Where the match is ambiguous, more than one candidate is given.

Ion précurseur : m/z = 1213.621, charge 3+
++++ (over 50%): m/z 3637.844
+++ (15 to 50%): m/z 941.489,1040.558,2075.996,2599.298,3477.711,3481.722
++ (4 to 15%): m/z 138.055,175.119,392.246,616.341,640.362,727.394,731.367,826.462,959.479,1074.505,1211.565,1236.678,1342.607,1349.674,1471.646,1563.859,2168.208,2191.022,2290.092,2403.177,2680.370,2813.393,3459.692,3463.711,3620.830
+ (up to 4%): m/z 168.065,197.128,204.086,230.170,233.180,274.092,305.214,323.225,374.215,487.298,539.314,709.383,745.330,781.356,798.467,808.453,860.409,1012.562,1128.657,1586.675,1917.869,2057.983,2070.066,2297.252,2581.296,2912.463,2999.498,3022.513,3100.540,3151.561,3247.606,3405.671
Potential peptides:
#1 [+304.2071]-SFTSVDVPVIVN[+0.9840]GK[+304.2071]DEMHDVEDELAQR, 99%
Modified residues: a TMTpro tag on the N-terminus, deamidation on N12 and a TMTpro tag on K14 | Molecular formula: C145[13C]14H254N36[15N]4O54S | Calculated mass: 3637.8431 Da | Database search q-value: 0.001 | Observed mass: 3637.841 Da
Matched peaks: {"175.119": "y1", "197.128": "VP internal", "305.214": "tag ion", "374.215": "y3", "392.246": "b1", "487.298": "y4", "539.314": "b2", "616.341": "y5", "640.362": "b3", "709.383": "b4-H2O", "727.394": "b4", "731.367": "y6", "798.467": "a5", "808.453": "b5-H2O", "826.462": "b5", "860.409": "y7", "941.489": "b6", "959.479": "y8", "1012.562": "a7", "1040.558": "b7", "1074.505": "y9", "1211.565": "y10", "1236.678": "b9", "1342.607": "y11", "1471.646": "y12", "1563.859": "b12", "1586.675": "y13", "2057.983": "y15-H2O", "2075.996": "y15", "2168.208": "b15", "2191.022": "y16", "2290.092": "y17", "2297.252": "b16", "2403.177": "y18", "2581.296": "y20-H2O", "2599.298": "y20", "2680.370": "b19", "2813.393": "y22", "2912.463": "y23", "2999.498": "y24", "3100.540": "y25", "3247.606": "y26"}

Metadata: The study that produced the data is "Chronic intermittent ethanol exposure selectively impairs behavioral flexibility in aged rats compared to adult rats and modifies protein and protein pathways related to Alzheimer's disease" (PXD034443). Taxon: Rattus norvegicus. Conditions of this sample: material: hippocampus; time: aged (70 weeks old at start); tmt mix: ethanol gavage and water gavage rats; fraction: 19. Proteins were digested with trypsin. Spectra were acquired on Q Exactive HF.